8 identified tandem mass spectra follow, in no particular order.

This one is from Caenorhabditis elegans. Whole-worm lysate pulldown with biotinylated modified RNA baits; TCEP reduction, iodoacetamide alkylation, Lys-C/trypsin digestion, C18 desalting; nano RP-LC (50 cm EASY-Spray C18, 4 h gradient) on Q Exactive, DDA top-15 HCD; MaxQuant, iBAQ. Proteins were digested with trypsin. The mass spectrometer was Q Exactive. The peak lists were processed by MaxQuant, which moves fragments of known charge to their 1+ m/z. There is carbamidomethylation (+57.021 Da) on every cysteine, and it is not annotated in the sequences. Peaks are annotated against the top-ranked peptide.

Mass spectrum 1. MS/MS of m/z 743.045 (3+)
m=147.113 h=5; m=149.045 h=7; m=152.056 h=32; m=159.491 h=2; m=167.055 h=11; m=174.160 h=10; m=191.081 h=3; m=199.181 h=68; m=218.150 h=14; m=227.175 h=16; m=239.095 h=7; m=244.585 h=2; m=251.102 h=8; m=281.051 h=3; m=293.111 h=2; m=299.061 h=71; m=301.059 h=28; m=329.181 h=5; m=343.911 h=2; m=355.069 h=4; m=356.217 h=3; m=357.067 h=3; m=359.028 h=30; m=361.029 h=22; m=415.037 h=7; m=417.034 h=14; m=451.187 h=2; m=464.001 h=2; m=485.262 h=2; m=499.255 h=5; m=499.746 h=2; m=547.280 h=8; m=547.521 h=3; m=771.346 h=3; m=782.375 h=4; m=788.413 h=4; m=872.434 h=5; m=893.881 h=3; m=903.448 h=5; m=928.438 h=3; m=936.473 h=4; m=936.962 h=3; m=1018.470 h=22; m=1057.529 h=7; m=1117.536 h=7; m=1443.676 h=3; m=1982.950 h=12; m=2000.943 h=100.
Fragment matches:
ion	m/z
y1	147.113
y2	218.150
y5	547.280
y7	788.413
y8	903.448
y9	1018.470
y10	1117.536
y16^2	936.473
y17	2000.943
y18^2	1057.529
b2	227.175
b3	356.217
b4	485.262
b8^2	499.255
y3-H2O	329.181
y17-H2O	1982.950
a2	199.181
Best candidate: LLEENNRQLVDDLQAEEAK (confidence 99%)
Modifications: none; Species: Caenorhabditis elegans; Neutral mass: 2226.113 Da

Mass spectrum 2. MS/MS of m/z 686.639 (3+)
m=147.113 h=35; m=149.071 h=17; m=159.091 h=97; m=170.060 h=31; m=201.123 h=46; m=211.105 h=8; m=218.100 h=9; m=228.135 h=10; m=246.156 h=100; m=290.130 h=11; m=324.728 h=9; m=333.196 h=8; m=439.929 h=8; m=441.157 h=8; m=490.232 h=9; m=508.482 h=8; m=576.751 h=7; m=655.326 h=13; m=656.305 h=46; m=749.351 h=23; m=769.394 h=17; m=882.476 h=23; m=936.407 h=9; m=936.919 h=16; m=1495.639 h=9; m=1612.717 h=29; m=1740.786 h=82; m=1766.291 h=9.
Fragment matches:
ion	m/z
y2	246.156
y4	490.232
y12^2	749.351
y13	1612.717
y14	1740.786
y15^2	936.407
a2	290.130
imm(W)	159.091
Best candidate: WMQDFERFDEALEDAR (confidence 90%)
Modifications: none; Species: Caenorhabditis elegans; Neutral mass: 2056.895 Da

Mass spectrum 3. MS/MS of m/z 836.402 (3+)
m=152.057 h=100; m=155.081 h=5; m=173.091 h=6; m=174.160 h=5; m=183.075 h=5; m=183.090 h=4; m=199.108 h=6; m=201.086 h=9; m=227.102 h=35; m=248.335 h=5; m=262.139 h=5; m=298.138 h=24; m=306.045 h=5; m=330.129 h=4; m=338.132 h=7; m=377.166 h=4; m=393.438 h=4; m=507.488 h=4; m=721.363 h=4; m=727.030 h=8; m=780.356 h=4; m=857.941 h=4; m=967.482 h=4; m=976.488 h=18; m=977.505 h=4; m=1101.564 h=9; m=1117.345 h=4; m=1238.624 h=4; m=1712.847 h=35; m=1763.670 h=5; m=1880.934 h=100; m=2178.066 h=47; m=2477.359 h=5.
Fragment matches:
ion	m/z
y2	262.139
y3	377.166
y11	1238.624
y15	1712.847
y17	1880.934
y18^2	976.488
y20	2178.066
b2	201.086
b3	330.129
y18-H2O^2	967.482
b2-H2O	183.075
a2	173.091
int. EP-CO	199.108
int. EP	227.102
int. AEP	298.138
Best candidate: EAEPEAPAPVYDHPAITTQIDDK (confidence 90%)
Modifications: none; Species: Caenorhabditis elegans; Neutral mass: 2506.184 Da

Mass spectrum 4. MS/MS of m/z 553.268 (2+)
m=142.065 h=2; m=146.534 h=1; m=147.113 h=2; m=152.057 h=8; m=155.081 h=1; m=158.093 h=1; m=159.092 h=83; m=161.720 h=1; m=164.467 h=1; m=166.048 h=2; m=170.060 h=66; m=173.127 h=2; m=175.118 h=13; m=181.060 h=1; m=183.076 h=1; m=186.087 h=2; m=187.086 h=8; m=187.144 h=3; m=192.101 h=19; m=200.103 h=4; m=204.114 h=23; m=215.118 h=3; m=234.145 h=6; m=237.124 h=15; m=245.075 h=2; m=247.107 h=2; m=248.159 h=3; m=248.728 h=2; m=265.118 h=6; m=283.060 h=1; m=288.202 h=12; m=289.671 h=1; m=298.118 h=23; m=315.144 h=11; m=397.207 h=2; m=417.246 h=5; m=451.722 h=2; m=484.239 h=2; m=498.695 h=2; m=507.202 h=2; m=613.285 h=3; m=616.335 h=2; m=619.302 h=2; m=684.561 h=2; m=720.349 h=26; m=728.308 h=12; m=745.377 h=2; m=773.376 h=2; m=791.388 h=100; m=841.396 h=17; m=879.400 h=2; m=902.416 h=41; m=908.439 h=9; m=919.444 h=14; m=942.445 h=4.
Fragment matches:
ion	m/z
y1	175.118
y2	288.202
y3	417.246
y5	619.302
y6	720.349
y7	791.388
y8	919.444
b2	315.144
y1-NH3	158.093
y7-H2O	773.376
y8-NH3	902.416
b2-NH3	298.118
int. QA	200.103
int. DE	245.075
imm(W)	159.092
Best candidate: WQATSDEIR (confidence 99%)
Modifications: none; Species: Caenorhabditis elegans; Neutral mass: 1104.521 Da

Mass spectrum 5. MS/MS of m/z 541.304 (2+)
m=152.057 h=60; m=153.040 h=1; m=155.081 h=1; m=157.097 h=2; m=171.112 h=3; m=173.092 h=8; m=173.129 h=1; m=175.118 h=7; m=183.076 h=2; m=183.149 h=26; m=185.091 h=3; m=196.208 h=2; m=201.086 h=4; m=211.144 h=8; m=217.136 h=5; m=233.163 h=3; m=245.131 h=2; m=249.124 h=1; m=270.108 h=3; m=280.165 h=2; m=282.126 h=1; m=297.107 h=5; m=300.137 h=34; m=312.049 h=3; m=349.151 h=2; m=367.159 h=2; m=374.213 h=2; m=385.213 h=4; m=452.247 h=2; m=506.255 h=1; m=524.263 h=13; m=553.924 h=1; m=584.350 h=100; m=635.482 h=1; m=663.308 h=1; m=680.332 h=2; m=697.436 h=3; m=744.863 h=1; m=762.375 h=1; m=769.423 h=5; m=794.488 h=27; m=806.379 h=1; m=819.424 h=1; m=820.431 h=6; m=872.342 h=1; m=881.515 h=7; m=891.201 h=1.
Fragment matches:
ion	m/z
y1	175.118
y3	374.213
y5	584.350
y6	697.436
y7	794.488
y8	881.515
b2	201.086
b2-H2O	183.076
b3-H2O	270.108
b4-H2O	367.159
a2	173.092
int. SP-CO	157.097
int. PI-CO	183.149
int. SP	185.091
int. PI	211.144
Best candidate: EASPIPIAQR (confidence 99%)
Modifications: none; Species: Caenorhabditis elegans; Neutral mass: 1080.593 Da

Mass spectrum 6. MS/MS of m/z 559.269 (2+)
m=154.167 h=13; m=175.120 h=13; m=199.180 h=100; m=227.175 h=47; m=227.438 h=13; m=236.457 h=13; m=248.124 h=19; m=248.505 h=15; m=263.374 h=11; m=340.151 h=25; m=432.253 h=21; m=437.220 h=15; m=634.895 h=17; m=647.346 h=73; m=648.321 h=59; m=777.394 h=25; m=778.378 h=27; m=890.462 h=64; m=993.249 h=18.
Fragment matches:
ion	m/z
y1	175.120
y4	432.253
y6	647.346
y7	778.378
b3	340.151
Best candidate: (pyro)-QVEMSQSGIR (confidence 90%)
Modifications: cyclisation to pyroglutamate on the N-terminus; Species: Caenorhabditis elegans; Neutral mass: 1116.523 Da

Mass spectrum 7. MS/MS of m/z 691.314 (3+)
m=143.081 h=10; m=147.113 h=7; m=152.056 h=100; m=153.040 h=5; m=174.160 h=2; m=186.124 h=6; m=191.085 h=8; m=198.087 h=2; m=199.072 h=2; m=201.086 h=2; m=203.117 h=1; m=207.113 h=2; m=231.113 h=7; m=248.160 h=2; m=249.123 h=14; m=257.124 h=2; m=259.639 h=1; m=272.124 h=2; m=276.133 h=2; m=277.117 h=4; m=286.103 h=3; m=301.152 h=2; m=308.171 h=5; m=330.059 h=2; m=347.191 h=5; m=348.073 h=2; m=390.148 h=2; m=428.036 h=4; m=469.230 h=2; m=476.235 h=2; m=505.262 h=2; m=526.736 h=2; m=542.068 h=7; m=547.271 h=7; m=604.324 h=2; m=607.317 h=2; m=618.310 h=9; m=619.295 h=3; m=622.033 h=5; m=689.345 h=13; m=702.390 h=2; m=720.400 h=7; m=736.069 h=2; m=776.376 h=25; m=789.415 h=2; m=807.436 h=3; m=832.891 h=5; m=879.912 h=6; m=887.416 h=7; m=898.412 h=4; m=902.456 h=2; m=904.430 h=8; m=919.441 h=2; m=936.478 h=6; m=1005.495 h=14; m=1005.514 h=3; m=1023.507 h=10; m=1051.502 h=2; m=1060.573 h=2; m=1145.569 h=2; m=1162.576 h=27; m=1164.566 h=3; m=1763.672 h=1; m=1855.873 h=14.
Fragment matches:
ion	m/z
y1	147.113
y2	248.160
y7	902.456
y9	1162.576
y14^2	832.891
y15^2	898.412
b2	277.117
b3-H2O	390.148
a2	249.123
Best candidate: EFMSDDGKPYYYNTLTK (confidence 90%)
Modifications: none; Species: Caenorhabditis elegans; Neutral mass: 2070.920 Da

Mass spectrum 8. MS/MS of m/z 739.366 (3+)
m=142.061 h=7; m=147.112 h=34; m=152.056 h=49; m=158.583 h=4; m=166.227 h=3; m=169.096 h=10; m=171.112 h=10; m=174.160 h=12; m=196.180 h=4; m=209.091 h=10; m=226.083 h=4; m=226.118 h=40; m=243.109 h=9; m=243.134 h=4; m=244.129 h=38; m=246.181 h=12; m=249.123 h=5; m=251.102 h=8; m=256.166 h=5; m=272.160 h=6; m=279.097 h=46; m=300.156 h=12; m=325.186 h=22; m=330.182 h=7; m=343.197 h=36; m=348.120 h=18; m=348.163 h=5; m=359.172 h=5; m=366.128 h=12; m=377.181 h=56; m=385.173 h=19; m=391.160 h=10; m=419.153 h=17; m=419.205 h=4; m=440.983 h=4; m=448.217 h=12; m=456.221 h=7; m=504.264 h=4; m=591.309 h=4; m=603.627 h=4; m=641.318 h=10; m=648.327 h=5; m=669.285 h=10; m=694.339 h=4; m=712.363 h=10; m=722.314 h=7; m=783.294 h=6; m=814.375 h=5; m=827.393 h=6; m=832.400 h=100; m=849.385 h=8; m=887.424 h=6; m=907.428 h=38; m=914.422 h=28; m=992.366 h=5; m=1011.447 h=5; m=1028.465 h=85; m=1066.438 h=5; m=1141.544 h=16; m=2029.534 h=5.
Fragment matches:
ion	m/z
y1	147.112
y2	246.181
y4	504.264
y5	641.318
y6	712.363
y7	827.393
y8	914.422
y9	1028.465
y10	1141.544
b2	244.129
b3	343.197
b5	591.309
y9-NH3	1011.447
b2-H2O	226.118
b3-H2O	325.186
Best candidate: DKVTFLENQLNSDAHEEVK (confidence 99%)
Modifications: none; Species: Caenorhabditis elegans; Neutral mass: 2215.076 Da